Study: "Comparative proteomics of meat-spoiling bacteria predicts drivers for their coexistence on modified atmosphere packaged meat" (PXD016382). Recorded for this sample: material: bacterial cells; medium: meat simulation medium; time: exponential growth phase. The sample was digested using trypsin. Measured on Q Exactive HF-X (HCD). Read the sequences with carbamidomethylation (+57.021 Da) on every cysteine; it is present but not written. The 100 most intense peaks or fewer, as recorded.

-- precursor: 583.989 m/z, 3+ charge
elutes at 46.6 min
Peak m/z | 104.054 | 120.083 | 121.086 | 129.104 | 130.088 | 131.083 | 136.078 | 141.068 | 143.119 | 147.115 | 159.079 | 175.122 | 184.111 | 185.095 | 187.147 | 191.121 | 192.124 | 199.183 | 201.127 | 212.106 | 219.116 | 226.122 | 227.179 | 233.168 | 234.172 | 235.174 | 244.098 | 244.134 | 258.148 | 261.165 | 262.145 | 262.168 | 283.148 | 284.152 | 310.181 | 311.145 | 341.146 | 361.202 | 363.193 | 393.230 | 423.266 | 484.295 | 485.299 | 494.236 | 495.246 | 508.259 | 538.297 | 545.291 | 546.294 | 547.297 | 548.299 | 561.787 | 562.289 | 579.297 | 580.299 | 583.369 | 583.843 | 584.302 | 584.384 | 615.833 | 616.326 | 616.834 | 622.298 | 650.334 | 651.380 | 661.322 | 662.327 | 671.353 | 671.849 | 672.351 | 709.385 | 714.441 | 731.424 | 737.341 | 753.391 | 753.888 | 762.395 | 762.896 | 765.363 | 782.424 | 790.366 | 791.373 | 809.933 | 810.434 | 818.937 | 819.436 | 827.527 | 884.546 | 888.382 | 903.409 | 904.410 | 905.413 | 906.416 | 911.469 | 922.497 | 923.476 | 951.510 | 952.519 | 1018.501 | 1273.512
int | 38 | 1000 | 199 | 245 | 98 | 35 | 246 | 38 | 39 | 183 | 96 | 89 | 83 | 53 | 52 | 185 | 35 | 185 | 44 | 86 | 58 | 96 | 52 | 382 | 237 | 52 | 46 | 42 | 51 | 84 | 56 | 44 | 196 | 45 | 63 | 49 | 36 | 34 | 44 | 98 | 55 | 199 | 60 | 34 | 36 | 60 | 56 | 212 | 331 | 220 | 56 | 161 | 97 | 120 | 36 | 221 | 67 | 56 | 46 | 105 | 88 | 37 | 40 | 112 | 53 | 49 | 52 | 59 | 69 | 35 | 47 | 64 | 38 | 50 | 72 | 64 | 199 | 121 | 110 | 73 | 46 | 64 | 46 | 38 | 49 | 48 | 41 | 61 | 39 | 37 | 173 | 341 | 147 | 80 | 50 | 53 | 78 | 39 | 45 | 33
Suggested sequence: IIARPYLGTN[+0.9840]AADFAR
Estimated probability: 0.99
Could also be: nothing close
Modified residues: deamidation on N10
Molecular formula: C79H124N22O23
Monoisotopic mass: 1748.9210 Da
Bond coverage: 11 of 15
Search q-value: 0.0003
Protein: Phosphopentomutase (deoB, A0A1D2KBN2)
Residues: 195-210
Taxon: Brochothrix thermosphacta
Observed mass: 1748.945 Da
Residues whose order the peaks leave open: A3-Y6, F14-A15
Peaks accounted for: 175.122 (y1) | 393.230 (y3) | 508.259 (y4) | 579.297 (y5) | 650.334 (y6) | 765.363 (y7) | 762.395 (y14^2) | 818.937 (y15^2) | 546.294 (y15^3) | 227.179 (b2) | 714.441 (b6) | 827.527 (b7) | 884.546 (b8) | 1018.501 (y10-H2O) | 753.391 (y14-H2O^2) | 809.933 (y15-H2O^2) | 484.295 (b9-H2O^2) | 199.183 (a2) | 120.083 (imm(F)) | 136.078 (imm(Y)) | 121.086 (imm(F) 13C) | 580.299 (y5 13C) | 753.888 (y14-H2O^2 13C) | 762.896 (y14^2 13C) | 810.434 (y15-H2O^2 13C) | 819.436 (y15^2 13C)